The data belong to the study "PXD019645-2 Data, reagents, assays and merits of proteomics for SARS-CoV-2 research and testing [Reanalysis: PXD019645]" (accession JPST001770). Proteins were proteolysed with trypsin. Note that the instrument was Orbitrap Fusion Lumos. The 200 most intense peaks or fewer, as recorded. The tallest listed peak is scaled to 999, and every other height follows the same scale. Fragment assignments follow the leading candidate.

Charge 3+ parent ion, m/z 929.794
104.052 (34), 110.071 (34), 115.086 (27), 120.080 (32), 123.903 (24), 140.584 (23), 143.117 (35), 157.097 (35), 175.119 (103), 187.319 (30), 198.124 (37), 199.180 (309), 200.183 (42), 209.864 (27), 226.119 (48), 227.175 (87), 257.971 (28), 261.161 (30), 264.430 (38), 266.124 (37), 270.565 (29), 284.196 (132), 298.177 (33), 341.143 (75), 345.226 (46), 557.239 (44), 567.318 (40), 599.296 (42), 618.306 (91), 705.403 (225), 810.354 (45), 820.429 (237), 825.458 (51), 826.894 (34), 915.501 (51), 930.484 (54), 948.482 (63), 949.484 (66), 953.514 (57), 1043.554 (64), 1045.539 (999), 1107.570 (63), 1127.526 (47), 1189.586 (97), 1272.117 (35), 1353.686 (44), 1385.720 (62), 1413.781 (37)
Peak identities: y1 +R (175.12); y3 +AV (345.23); y6 +FNV (705.40); y7 +D (820.43); y8 +Q (948.48); y9 +P (1045.54); y11 +GS (1189.59); b2 +II (227.18); b3 +G (284.20); b8 (825.46); b9 +Q (953.51); b12 +WVD (1353.69); a2 (199.18); internal PQ-CO (198.12); internal PQ (226.12); internal IF (261.16); internal HQ (266.12); internal PQD (341.14); imm(M) (104.05); imm(H) (110.07); imm(F) (120.08); a2 isotope (200.18); y8 isotope (949.48)
Candidates, best first:
* IIGIFSGHQWVDMNGSPQDFNVAVR (prob. 99%)
Mods: none | Elemental formula: C125H187N35O36S | Intensity explained: 74% | Cleavages seen: 12 of 24 | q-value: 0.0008